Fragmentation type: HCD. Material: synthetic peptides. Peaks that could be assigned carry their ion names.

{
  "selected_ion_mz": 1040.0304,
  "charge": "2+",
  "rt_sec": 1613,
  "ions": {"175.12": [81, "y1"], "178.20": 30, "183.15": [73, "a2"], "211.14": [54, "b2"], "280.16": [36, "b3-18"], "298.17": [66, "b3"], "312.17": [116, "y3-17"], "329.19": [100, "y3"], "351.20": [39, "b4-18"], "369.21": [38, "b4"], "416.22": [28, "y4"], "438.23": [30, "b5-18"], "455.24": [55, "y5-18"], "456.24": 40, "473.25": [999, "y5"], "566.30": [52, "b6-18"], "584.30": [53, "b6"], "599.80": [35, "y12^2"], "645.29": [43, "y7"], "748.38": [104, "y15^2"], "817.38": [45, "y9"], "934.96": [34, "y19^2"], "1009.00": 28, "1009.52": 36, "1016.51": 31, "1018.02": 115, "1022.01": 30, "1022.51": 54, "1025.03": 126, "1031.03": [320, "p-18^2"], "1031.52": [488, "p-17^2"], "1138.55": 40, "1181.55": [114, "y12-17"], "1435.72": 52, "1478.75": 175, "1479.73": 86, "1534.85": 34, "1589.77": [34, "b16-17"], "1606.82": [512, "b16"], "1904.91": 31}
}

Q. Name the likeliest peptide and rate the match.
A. PLSASQPSLPQRATGDGSPGR (99%)

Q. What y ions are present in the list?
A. y1, y3, y4, y5, y7, y9, y12, y15 and y19.

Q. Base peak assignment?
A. The ion observed at m/z 473.25 is y5. It represents the last 5 residues (GSPGR), charge 1+.